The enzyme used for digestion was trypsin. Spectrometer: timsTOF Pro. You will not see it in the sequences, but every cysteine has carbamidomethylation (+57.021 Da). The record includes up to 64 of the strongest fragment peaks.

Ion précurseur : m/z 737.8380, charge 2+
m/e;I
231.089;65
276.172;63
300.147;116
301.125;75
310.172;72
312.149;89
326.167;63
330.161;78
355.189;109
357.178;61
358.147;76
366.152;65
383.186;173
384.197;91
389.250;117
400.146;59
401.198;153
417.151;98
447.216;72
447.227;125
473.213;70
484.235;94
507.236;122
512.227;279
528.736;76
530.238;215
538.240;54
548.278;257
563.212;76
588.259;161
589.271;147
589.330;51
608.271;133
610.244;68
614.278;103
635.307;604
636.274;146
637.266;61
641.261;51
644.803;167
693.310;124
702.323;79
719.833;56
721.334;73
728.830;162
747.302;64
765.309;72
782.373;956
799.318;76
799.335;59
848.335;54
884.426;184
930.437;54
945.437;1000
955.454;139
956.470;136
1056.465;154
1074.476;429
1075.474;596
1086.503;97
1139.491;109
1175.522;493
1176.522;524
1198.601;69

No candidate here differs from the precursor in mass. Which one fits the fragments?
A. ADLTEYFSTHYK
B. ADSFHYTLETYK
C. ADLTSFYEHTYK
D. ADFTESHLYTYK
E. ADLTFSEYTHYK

Select A (ADLTEYFSTHYK). Matched b and y ions stand at 12 for A, 3 for B, 8 for C, 3 for D and 9 for E.

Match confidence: near certain
Ion assignments: 310.172 y2, 447.227 y3, 548.278 y4, 635.307 y5, 782.373 y6, 945.437 y7, 1074.476 y8, 1175.522 y9, 588.259 y9++, 644.803 y10++, 702.323 y11++, 300.147 b3, 401.198 b4, 530.238 b5, 1056.465 y8-H2O, 528.736 y8-H2O++, 383.186 b4-H2O, 512.227 b5-H2O, 728.830 prec-H2O++, 301.125 internal-HY, 312.149 internal-DLT-H2O, 330.161 internal-DLT, 507.236 internal-LTEY, 1176.522 y9 iso1